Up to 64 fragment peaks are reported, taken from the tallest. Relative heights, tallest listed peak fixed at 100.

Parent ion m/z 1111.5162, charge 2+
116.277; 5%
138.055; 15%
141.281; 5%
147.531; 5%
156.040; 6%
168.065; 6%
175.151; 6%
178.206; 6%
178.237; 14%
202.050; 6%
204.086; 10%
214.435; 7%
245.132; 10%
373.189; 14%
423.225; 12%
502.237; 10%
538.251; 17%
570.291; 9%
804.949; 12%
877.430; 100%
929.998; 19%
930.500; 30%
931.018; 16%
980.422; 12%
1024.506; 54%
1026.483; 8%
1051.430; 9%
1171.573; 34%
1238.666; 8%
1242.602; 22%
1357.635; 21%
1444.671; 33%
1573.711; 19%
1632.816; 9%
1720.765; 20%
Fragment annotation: 423.225 -> y_3, 538.251 -> y_4, 877.430 -> y_7, 1024.506 -> y_8, 1171.573 -> y_9, 1242.602 -> y_10, 1357.635 -> y_11, 1444.671 -> y_12, 1573.711 -> y_13, 1720.765 -> y_14, 245.132 -> b_2, 373.189 -> b_3, 502.237 -> b_4, 980.422 -> b_8, 1051.430 -> b_9
Sequence: IMQEFESDAFFPEIDFEK - very likely, 90%
PTMs: none
Elemental formula: C103H144N20O33S
Theoretical neutral mass: 2220.9925 Da
Share of listed intensity explained: 66%

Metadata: Digestion was done with trypsin. The fragmentation method was HCD, and the measurements were made on Orbitrap Fusion Lumos.